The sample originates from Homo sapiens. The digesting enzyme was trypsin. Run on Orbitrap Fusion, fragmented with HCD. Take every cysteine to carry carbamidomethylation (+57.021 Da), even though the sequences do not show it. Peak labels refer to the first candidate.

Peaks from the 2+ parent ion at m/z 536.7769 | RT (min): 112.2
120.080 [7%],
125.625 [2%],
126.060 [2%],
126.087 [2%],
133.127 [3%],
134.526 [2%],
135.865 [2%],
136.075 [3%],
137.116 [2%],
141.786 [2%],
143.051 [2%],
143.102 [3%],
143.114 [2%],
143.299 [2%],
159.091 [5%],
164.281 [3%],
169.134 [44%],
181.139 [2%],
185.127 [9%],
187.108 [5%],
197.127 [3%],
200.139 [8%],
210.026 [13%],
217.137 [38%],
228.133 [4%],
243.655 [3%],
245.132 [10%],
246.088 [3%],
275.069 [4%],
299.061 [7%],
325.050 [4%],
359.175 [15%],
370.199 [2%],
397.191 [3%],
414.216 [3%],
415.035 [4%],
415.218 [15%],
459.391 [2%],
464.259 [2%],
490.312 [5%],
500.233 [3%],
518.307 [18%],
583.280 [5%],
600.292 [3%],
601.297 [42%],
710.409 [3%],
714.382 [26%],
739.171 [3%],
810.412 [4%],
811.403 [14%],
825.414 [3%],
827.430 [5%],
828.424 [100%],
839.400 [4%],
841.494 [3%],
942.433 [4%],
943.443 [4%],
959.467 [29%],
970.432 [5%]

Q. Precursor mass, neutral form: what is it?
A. Neutral mass: 1071.539 Da; formula: (m/z − 1.00728) × 2.

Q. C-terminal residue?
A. Arginine, i.e. R.

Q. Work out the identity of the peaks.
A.
W immonium	159.09
y1	185.13
int. NL-CO	200.14
a2	217.14
int. NL	228.13
b2	245.13
b3	359.18
int. NLW	414.22
y3	415.22
y4	601.30
y5	714.38
y6-H2O	810.41
y6-NH3	811.40
y6	828.42
y7-NH3	942.43
y7-NH3+i	943.44
y7	959.47

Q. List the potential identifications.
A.
* LMNLWTER(+10)	0.99

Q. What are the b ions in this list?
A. b2 and b3.

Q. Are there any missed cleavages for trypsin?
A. Missed sites: 0.

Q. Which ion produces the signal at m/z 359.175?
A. Assignment for m/z 359.175: b3, i.e. the first 3 residues (LMN), charge 1+.